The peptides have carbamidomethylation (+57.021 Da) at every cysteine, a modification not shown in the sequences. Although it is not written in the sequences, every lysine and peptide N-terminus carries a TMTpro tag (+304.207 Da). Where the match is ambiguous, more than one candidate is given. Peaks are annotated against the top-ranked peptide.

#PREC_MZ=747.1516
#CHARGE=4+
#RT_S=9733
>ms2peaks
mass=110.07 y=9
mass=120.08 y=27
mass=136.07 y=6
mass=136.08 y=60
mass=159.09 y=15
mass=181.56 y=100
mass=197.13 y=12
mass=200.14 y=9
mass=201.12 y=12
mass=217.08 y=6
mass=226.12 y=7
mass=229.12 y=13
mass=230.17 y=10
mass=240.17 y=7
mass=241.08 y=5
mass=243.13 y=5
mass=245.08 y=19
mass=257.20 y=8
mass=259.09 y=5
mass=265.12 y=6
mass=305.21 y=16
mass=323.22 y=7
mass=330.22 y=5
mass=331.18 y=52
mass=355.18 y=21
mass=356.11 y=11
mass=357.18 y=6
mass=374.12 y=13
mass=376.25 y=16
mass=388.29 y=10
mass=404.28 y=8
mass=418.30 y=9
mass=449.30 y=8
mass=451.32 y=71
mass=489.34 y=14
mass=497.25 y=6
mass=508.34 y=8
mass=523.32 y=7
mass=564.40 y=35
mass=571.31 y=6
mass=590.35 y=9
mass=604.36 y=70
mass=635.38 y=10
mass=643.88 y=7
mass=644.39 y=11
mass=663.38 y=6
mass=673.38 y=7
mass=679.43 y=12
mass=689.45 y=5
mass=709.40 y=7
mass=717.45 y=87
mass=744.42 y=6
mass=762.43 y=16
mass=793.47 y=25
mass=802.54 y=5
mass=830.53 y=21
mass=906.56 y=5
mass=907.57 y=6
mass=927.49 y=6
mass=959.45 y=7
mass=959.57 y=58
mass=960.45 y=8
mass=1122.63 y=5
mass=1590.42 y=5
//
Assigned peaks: Y immonium (136.08), int. LD-CO (201.12), int. DE-CO (217.08), int. LD (229.12), int. EE-H2O (241.08), int. LE (243.13), int. DE (245.08), int. EE (259.09), tag ion (305.21), int. DEE-H2O (356.11), int. DEE (374.12), b1 (376.25), y1 (451.32), b2 (489.34), y2 (564.40), b3 (604.36), y3 (679.43), a4 (689.45), b4 (717.45), y4 (793.47), a5 (802.54), b5 (830.53), y5 (906.56), y5 iso1 (907.57), b6 (959.57), b7 (1122.63)
Leading candidate: ALDLLEYIDEEEDININDLK, probability 0.99
Precursor mass error: +1.5 ppm
Backbone bonds with an ion: 12 of 19
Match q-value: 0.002
Source protein: Nuclear pore complex protein Nup133 (NUP133, Q8WUM0)

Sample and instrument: The sample is from Homo sapiens. The study develops a plate-based, low-input, 18-plex TMT reactive cysteine profiling platform and uses it to screen electrophile libraries and covalent drugs for cysteine engagement in native human cell proteomes. Compound-treated lysates are labelled with a desthiobiotin iodoacetamide probe, multiplexed with TMT, enriched on streptavidin and analysed by LC-MS/MS. Conditions of this sample: strain: HEK293T; material: cell lysate; extract: DBIA-labelled cysteine peptides, streptavidin enrichment. Proteins were digested with trypsin. Spectra from Orbitrap Eclipse, fragmentation method HCD.